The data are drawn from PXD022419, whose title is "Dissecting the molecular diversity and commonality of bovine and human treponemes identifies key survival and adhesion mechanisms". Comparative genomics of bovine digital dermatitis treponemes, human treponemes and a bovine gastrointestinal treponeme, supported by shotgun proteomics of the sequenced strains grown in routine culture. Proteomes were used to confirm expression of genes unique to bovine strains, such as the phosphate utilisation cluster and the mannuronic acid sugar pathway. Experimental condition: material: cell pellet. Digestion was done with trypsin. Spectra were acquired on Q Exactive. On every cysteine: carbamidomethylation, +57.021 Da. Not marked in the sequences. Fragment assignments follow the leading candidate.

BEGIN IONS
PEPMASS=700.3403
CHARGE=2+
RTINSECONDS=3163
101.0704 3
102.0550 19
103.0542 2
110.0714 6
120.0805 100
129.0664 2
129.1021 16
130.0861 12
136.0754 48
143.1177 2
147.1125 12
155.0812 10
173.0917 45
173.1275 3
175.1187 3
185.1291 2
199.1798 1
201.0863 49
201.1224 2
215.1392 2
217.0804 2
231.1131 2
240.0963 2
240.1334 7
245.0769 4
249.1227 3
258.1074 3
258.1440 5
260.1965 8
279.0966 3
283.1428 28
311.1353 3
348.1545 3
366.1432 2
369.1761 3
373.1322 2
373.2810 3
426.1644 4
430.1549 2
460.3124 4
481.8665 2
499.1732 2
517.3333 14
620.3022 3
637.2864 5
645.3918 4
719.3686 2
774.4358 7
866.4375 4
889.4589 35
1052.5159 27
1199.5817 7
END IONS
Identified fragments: 147.1125 y1 +K, 260.1965 y2 +L, 373.2810 y3 +L, 460.3124 y4 +S, 517.3333 y5 +G, 645.3918 y6 +Q, 774.4358 y7 +E, 889.4589 y8 +D, 1052.5159 y9 +Y, 1199.5817 y10 +F, 201.0863 b2 +AE, 348.1545 b3 +F, 129.1021 y1-18, 130.0861 y1-17, 173.0917 a2, 173.1275 int SL-28, 201.1224 int SL, 217.0804 int DE-28, 240.0963 int EQ-18, 240.1334 int GSL-18, 245.0769 int DE, 258.1074 int EQ, 258.1440 int GSL, 279.0966 int YD, 373.1322 int DEQ, 426.1644 int FYD, 430.1549 int DEQG, 101.0704 Imm-Q, 102.0550 Imm-E, 120.0805 Imm-F, 136.0754 Imm-Y
Putative peptide: AEFYDEQGSLLK (confident, 99%)
Modifications: none; Molecular formula: C63H94N14O22; Precursor error: -0.5 ppm; Share of listed intensity explained: 84%; Backbone bonds with an ion: 10 of 11; Observed mass: 1398.666 Da